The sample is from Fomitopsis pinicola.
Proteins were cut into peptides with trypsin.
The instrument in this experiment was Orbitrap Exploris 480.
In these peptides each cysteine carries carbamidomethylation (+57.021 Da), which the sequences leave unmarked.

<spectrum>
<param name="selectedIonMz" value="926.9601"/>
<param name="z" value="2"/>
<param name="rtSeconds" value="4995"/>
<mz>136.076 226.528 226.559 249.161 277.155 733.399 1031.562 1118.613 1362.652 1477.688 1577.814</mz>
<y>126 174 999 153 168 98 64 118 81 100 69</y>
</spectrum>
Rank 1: YLVDDESGQLMSQLVR, good
PTMs: none | Calculated mass: 1851.9037 Da | Mass error: +1.1 ppm | Share of listed intensity explained: 42% | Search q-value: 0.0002 | Precursor neutral mass: 1851.906 Da | Stretches of unproven order: Y1-L2, D5-E6, G8-L10, M11-R16
Ions assigned:
| m/z | ion |
|---|---|
| 136.076 | imm Y |
| 249.161 | a2 |
| 277.155 | b2 |
| 733.399 | y6 |
| 1031.562 | y9 |
| 1118.613 | y10 |
| 1362.652 | y12 |
| 1477.688 | y13 |